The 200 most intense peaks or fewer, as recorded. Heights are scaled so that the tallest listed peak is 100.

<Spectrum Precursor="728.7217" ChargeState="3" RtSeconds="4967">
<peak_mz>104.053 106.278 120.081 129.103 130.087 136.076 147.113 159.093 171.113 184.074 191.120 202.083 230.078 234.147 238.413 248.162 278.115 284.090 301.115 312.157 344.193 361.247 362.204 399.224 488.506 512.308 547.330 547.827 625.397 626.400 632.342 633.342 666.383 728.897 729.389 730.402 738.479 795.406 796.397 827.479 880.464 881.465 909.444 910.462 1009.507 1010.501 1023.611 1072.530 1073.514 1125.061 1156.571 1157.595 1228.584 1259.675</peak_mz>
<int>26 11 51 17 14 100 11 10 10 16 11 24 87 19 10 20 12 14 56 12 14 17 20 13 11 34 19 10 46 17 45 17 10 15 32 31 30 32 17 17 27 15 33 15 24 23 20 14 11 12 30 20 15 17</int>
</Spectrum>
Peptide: IPSTLLIMATAYNYGNVQSK
Match confidence: 99%
Calculated monoisotopic mass: 2183.1296 Da; Explained intensity: 43%; Backbone bonds with an ion: 11 of 19; Species: Saccharomyces cerevisiae; Neutral mass: 2183.143 Da; Residues whose order the peaks leave open: I1-T4, M8-A11, G15-V17
Interpreted peaks: 147.113 -> y1 +K, 234.147 -> y2 +S, 362.204 -> y3 +Q, 632.342 -> y6 +GNV, 795.406 -> y7 +Y, 909.444 -> y8 +N, 1072.530 -> y9 +Y, 399.224 -> b4, 512.308 -> b5 +L, 625.397 -> b6 +L, 738.479 -> b7 +I, 129.103 -> y1-H2O, 130.087 -> y1-NH3, 344.193 -> y3-H2O, 1023.611 -> b10-H2O, 278.115 -> int. YN, 104.053 -> imm(M), 136.076 -> imm(Y), 626.400 -> b6 13C, 633.342 -> y6 13C
Probably co-isolated: NDAFEDFAWLTK, 2+, precursor 728.84. Ions: 230.078 -> b2, 248.162 -> y2, 301.115 -> b3, 361.247 -> y3, 880.464 -> y7, 1009.507 -> y8, 1156.571 -> y9

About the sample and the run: Sample origin: Saccharomyces cerevisiae. Recorded for this sample: material: mitochondria; genotype: fmp40 deletion; method: Orbitrap Exploris 480, DDA positive mode. Peptides were produced with trypsin as the protease. Spectra were acquired by HCD fragmentation.